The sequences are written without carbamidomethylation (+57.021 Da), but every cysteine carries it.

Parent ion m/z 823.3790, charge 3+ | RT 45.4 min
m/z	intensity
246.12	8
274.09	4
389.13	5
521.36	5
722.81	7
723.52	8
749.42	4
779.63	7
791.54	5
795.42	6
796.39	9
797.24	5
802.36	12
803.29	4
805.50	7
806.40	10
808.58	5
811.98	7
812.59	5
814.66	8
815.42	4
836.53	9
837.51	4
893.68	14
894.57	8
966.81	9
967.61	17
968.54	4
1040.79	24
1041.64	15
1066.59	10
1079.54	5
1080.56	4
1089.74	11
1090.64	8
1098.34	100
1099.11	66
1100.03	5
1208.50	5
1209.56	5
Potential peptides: {"CIDFM(ox)NNIHVENESLDNFLK": "99%"}
Formula: C106H162N28O36S2; Intensity explained: 45%; Cleavages seen: 10 of 19; Precursor neutral mass: 2467.115 Da; Residues the ladder does not order: C1-I2, H9-V10, N12-S14, L15-D16, N17-K20
Peaks accounted for: 246.12: a2 | 274.09: b2 | 389.13: b3 | 521.36: y4 | 722.81: y12++ | 749.42: y6 | 779.63: y13++ | 836.53: y7 or y14++ | 893.68: y15++ | 966.81: y16++ | 1040.79: y17++ | 1079.54: y9 | 1098.34: y18++ | 1208.50: y10

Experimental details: The sample: run type: standard; material: synthetic tryptic peptide pool. Instrument: Orbitrap Fusion ETD, CID. Expect fragment mass errors of up to 0.5 m/z. Source: synthetic peptides.